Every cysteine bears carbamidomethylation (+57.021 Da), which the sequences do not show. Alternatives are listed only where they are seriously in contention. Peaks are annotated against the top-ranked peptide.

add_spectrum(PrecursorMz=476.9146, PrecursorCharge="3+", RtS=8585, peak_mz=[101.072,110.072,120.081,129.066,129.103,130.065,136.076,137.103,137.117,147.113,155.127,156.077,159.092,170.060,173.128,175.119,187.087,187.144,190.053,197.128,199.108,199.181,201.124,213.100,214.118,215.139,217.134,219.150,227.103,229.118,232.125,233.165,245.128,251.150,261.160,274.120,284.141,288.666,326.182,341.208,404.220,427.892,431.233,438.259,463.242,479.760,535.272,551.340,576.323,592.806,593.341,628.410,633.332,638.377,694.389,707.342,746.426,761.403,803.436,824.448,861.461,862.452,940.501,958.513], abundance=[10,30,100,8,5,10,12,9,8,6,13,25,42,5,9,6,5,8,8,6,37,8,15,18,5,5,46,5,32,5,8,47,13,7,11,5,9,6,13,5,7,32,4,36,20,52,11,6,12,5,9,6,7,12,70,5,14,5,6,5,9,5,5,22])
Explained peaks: 120.081 (Imm-F), 479.760 (y9^2+), 217.134 (a2), 199.108 (int PE-CO), 427.892 (y12^3+), 227.103 (int PE), 110.072 (Imm-H), 156.077 (y1), 958.513 (y9), 463.242 (y4), 213.100 (y2), 746.426 (y7), 326.182 (y3), 245.128 (b2), 576.323 (y5), 535.272 (y10-H2O^2+), 861.461 (y8), 232.125 (y4^2+), 633.332 (int PN[Deamidated]GILH), 251.150 (int LH), 288.666 (y5^2+), 592.806 (y11^2+), 431.233 (y8^2+)
Best hit: FPPEPN[Deamidated]GILHIGH (very strong)
Elemental formula: C67H97N17O18; Calculated mass: 1427.7197 Da; Share of listed intensity explained: 53%; Backbone bonds with an ion: 10 of 12; Source protein: Glutamine--tRNA ligase (QARS1, P47897); Residues: 268-280; Taxon: Homo sapiens; Neutral mass: 1427.722 Da

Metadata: Origin (species): Homo sapiens. Experimental condition: material: formalin-fixed paraffin-embedded tumor tissue; clinical group: diffuse large B-cell lymphoma; mixed: patient tumor and super-SILAC cell line standard; extract: tryptic peptides, strong anion exchange fractionation. These are HCD spectra.